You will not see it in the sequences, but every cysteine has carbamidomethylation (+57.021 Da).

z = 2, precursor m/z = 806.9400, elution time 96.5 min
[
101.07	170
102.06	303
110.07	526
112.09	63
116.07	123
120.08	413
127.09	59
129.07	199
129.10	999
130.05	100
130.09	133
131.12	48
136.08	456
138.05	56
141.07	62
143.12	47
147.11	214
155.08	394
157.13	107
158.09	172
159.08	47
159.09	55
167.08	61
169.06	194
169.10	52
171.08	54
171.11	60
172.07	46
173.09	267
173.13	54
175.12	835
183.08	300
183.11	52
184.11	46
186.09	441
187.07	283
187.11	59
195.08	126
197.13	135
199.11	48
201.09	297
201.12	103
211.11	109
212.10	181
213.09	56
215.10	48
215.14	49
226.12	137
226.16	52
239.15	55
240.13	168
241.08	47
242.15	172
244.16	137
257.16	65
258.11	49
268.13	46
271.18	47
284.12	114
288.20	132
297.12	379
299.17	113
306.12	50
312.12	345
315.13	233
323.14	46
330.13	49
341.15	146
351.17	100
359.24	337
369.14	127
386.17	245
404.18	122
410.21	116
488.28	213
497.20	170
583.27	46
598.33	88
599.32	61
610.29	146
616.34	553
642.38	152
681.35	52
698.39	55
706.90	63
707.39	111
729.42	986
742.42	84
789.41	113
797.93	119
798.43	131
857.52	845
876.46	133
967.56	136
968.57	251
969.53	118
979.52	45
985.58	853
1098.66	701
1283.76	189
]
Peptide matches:
  EAEGQLQKLQEALR: near certain
Elemental formula: C68H117N21O24; Explained intensity: 61%; Bonds covered: 12 of 13; Measured neutral mass: 1611.865 Da; Order not shown by the fragments: G4-Q5
Assigned peaks: y6 729.42, y8 985.58, y7 857.52, y1 175.12, y9 1098.66, y5 616.34, internal GQ 186.09, internal EGQ-H2O 297.12, b3-H2O 312.12, y3 359.24, a1 102.06, b2-H2O 183.08, b2 201.09, internal EG 187.07, a2 173.09, y8-NH3 968.57, internal AEGQ 386.17, internal EGQ 315.13, y4 488.28, internal EG-H2O 169.06, y11 1283.76, internal QL 242.15, y1-NH3 158.09, b5-H2O 497.20, imm(Q) 101.07, y11²⁺ 642.38, b6-H2O 610.29, y8-H2O 967.56, y2 288.20, parent-NH3²⁺ 798.43, b4-H2O 369.14, parent-H2O²⁺ 797.93, internal GQL 299.17, y5-H2O 598.33, y13²⁺ 742.42, internal QK 257.16, imm(R-NH3) 112.09, y12²⁺ 706.90, y5-NH3 599.32, y12-NH3²⁺ 698.39, internal QE 258.11, b3 330.13, y2-NH3 271.18, internal EG-CO 159.08, b9-H2O 979.52

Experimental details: Species of origin: Homo sapiens. The sample: material: fibroblast cells; treatment: interleukin 1-beta; extract: nuclear protein fraction; method: data-dependent LC-MS/MS, Q Exactive, label-free. The protease used was trypsin. Spectra were acquired by HCD fragmentation.